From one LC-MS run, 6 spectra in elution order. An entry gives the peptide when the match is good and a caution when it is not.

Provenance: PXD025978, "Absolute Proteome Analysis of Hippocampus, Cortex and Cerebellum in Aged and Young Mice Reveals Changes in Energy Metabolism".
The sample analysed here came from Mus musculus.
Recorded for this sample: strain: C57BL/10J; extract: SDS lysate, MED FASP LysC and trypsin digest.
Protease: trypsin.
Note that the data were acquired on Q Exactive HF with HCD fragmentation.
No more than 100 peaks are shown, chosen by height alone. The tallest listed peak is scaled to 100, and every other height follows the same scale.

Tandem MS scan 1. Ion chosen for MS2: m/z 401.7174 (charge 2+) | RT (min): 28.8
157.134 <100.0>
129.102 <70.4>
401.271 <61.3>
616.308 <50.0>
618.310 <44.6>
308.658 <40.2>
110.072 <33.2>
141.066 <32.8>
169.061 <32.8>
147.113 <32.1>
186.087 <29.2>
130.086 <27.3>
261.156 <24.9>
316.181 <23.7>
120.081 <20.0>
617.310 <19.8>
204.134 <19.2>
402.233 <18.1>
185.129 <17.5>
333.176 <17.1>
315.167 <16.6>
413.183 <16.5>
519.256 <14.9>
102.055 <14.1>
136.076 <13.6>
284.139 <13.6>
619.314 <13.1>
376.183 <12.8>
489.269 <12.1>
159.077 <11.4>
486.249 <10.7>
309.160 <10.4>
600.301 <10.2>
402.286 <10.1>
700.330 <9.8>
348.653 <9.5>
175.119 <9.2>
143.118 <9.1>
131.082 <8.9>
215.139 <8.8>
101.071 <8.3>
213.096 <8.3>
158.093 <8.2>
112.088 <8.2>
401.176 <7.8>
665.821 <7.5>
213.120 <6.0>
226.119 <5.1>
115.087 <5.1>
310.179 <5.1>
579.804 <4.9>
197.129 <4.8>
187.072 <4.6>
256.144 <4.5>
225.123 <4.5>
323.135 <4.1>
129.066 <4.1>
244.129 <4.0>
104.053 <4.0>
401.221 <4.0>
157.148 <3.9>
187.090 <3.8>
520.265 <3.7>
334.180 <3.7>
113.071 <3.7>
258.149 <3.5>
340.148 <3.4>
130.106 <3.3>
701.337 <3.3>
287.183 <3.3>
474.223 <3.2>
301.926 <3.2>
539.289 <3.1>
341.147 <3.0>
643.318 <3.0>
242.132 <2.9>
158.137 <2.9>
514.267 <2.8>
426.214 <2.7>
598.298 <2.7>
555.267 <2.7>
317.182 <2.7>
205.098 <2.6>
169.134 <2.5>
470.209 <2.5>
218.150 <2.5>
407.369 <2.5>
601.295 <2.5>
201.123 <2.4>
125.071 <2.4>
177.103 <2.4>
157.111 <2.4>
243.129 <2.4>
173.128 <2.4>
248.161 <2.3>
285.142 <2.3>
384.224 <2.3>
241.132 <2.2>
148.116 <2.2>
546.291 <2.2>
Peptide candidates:
1. AIEIDNK 85%
Elemental formula: C34H59N9O13 | Bonds covered: 5 of 6
Assigned peaks: 102.055 = Imm-E; 129.102 = y1-H2O; 130.086 = y1-NH3; 130.106 = y1-H2O M+1; 147.113 = y1; 148.116 = y1 M+1; 157.134 = a2; 158.137 = a2 M+1; 185.129 = b2; 244.129 = y2-NH3; 261.156 = y2; 376.183 = y3; 489.269 = y4; 600.301 = y5-H2O; 618.310 = y5; 619.314 = y5 M+1

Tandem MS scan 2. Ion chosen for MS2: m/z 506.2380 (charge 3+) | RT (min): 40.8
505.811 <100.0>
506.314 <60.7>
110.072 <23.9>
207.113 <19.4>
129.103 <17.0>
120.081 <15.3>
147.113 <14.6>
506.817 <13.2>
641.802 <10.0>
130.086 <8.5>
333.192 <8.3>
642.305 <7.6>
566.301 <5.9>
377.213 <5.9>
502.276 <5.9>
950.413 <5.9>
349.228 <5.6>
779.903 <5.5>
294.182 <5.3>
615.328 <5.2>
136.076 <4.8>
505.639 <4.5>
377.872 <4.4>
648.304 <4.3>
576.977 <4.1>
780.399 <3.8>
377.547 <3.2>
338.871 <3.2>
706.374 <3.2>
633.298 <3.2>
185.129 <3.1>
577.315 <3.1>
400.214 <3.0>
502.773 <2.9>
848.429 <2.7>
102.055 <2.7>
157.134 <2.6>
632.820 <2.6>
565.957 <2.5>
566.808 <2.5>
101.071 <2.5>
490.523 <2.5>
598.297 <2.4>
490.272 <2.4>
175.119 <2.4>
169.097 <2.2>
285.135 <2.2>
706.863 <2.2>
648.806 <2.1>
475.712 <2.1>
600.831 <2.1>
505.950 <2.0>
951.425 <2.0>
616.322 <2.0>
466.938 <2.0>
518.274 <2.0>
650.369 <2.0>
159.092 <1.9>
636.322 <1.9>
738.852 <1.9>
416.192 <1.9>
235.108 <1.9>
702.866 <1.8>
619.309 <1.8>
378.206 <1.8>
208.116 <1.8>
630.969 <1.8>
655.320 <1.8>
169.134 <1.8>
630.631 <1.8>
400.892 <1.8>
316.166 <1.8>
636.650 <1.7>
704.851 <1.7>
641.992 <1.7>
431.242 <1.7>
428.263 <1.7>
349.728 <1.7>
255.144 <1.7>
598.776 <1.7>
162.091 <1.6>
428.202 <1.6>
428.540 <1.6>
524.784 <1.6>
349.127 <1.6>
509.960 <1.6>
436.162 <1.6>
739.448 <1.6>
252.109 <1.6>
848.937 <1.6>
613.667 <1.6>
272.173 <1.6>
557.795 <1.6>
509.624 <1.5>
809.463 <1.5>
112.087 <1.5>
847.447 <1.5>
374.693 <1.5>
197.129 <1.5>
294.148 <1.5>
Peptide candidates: no peptide assigned

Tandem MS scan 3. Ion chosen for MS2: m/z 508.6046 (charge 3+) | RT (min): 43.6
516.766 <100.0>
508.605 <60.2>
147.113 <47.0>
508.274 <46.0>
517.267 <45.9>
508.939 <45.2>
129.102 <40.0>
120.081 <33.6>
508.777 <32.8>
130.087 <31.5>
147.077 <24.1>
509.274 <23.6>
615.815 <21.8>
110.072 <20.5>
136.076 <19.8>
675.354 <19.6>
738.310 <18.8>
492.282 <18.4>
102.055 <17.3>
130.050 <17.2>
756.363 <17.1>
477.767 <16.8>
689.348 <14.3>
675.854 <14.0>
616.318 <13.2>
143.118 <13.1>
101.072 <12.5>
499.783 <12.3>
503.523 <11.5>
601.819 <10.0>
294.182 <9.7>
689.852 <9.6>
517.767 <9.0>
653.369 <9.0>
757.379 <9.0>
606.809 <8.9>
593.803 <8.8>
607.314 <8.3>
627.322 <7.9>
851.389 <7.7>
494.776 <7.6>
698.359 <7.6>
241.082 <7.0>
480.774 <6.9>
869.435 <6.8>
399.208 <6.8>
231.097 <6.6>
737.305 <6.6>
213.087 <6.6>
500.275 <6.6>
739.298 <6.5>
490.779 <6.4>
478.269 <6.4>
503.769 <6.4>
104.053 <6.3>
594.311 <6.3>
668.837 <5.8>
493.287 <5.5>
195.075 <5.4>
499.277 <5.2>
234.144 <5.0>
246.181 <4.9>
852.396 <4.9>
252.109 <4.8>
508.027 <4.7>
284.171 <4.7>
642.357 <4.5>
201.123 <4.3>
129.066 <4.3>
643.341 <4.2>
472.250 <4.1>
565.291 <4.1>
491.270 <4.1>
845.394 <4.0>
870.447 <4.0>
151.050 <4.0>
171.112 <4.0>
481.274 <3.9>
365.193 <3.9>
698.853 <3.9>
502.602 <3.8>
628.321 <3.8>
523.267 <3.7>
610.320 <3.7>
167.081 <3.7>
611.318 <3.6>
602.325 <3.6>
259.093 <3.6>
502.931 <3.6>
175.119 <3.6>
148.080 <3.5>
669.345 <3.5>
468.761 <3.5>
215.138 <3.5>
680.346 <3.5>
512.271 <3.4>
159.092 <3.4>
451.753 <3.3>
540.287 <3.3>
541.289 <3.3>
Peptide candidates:
1. GIGRFTREDPTFK 80%
Assigned peaks: 102.055 = Imm-E; 120.081 = Imm-F; 129.102 = y1-H2O; 130.087 = y1-NH3; 143.118 = a2; 147.113 = y1; 171.112 = b2; 294.182 = y2; 492.282 = y4; 493.287 = y4 M+1; 502.602 = precursor-H2O 3+; 508.605 = precursor 3+; 508.939 = precursor 3+ M+1; 509.274 = precursor 3+ M+2; 516.766 = b9 2+; 517.267 = b9 2+ M+1; 517.767 = b9 2+ M+2; 565.291 = b10 2+; 606.809 = b11-H2O 2+; 607.314 = b11-H2O 2+ M+1; 615.815 = b11 2+; 616.318 = b11 2+ M+1; 668.837 = y11-NH3 2+; 680.346 = b12-H2O 2+; 689.348 = b12 2+; 689.852 = b12 2+ M+1

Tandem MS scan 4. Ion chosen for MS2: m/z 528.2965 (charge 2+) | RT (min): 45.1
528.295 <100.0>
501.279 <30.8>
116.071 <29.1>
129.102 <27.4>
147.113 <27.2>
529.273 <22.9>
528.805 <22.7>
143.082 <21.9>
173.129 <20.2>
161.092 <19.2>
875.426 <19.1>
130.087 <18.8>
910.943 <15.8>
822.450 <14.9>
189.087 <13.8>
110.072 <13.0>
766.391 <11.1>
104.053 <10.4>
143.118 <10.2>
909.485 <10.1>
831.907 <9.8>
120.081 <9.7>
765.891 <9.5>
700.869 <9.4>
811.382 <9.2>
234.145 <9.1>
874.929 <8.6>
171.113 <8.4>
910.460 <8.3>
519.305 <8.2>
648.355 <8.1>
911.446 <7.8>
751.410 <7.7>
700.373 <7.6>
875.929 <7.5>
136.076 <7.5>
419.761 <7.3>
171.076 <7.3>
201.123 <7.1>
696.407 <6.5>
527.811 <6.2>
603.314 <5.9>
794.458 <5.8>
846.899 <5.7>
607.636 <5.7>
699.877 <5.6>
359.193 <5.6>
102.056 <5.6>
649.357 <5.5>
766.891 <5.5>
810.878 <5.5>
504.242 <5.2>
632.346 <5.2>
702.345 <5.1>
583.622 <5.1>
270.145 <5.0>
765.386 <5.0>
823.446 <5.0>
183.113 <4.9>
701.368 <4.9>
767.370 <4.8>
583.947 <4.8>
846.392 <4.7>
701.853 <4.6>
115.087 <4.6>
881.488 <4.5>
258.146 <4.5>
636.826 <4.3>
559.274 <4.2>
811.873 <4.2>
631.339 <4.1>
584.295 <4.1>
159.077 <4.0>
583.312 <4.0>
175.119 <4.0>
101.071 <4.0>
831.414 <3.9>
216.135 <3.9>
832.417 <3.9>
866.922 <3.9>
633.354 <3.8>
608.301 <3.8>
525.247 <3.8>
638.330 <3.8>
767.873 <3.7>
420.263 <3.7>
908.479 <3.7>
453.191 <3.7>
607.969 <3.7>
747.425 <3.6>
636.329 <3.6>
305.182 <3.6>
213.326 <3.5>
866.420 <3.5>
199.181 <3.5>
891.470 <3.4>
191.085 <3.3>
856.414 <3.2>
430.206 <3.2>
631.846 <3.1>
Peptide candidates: no peptide assigned

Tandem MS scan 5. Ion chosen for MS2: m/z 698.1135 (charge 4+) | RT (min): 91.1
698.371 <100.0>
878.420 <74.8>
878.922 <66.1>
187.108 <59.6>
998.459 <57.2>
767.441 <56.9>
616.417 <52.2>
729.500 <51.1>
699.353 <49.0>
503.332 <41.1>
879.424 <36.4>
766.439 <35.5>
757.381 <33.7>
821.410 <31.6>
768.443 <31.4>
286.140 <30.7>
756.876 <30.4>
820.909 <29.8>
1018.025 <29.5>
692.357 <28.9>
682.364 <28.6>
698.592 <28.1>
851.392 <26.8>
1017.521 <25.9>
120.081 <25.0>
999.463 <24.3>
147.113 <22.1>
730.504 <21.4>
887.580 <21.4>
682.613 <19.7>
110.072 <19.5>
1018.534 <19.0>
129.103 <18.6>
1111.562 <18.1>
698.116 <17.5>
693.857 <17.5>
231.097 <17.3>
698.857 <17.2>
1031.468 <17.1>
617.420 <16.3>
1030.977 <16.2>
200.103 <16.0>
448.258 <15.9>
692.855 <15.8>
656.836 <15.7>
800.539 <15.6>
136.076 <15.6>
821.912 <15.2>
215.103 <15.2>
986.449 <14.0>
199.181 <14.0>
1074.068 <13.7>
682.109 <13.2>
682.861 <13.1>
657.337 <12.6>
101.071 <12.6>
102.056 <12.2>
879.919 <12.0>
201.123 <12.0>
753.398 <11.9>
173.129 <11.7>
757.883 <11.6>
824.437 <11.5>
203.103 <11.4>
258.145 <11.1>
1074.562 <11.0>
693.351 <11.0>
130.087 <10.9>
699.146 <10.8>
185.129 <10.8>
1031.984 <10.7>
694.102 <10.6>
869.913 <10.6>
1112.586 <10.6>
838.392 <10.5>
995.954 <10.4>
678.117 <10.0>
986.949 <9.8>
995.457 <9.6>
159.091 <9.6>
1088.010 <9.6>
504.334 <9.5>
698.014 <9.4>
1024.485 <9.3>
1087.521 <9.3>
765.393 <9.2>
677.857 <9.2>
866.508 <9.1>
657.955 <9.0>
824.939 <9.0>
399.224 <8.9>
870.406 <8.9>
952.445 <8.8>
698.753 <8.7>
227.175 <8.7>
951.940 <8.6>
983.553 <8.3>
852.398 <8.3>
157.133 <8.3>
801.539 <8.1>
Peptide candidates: no confident match

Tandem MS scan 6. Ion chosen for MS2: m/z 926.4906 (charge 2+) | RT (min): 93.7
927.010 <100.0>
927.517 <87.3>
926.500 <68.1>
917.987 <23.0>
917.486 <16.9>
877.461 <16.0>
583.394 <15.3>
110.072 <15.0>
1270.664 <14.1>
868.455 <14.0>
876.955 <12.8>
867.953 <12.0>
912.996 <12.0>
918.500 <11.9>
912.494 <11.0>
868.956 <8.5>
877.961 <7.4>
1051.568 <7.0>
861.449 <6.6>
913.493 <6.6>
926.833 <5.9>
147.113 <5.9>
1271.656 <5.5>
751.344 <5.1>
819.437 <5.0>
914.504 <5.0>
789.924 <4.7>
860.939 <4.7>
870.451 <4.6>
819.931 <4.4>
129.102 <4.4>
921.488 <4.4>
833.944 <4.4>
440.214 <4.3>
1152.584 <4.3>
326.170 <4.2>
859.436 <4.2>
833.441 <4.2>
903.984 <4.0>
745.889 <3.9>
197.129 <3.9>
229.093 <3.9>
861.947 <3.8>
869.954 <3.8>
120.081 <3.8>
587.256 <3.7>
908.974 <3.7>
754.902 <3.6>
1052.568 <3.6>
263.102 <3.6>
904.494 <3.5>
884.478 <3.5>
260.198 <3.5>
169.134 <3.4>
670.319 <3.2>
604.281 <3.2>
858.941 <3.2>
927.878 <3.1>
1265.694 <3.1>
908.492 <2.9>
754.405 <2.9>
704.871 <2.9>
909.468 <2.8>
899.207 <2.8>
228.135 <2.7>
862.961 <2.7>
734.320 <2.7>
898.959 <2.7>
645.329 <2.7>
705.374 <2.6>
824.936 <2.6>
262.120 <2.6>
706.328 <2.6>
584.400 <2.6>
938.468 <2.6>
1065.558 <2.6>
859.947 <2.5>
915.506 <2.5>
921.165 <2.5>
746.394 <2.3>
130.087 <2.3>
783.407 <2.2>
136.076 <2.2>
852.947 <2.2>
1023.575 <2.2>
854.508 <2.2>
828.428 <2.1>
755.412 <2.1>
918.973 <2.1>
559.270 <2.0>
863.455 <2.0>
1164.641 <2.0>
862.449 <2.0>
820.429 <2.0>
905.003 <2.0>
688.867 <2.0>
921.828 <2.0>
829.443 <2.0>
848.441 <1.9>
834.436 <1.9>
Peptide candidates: not identified